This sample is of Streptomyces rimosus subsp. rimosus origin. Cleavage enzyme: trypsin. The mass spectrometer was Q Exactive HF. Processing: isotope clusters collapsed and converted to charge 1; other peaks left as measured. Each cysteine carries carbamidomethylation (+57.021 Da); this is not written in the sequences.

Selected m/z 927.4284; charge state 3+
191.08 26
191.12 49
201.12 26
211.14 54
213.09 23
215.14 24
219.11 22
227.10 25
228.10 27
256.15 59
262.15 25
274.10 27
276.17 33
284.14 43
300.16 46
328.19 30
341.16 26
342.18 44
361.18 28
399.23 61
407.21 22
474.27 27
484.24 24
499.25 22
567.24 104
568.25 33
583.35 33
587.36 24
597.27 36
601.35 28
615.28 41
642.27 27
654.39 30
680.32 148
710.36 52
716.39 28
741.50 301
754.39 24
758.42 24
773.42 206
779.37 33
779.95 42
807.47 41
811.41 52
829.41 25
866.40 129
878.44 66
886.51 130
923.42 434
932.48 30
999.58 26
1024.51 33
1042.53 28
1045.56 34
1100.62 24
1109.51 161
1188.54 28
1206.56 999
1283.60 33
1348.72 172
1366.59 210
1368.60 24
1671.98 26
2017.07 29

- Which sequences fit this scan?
  1) DGTPLMLTGGVDGSLCPWGWLCMTR | almost certain

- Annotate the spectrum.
  201.12  int SL
211.14  int PL
215.14  int LT
256.15  int PW-CO
274.10  b3
276.17  y2
284.14  int PW
342.18  int PLM
407.21  y3
484.24  b5
567.24  y4
597.27  b6-H2O
615.28  b6
680.32  y5
710.36  b7-H2O
811.41  b8-H2O
829.41  b8
866.40  y6
923.42  y7
1024.51  b11-H2O
1042.53  b11
1109.51  y8
1188.54  y9-H2O
1206.56  y9
1283.60  b14-H2O
1366.59  y10

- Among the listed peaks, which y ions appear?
  y2, y3, y4, y5, y6, y7, y8, y9 and y10.

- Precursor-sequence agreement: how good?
  The deviation from the calculated m/z of 927.4270 is +1.6 ppm.

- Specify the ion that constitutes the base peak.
  The peak at m/z 1206.56 is the ion y9, which here means the last 9 residues (PWGWLCMTR), charge 1+.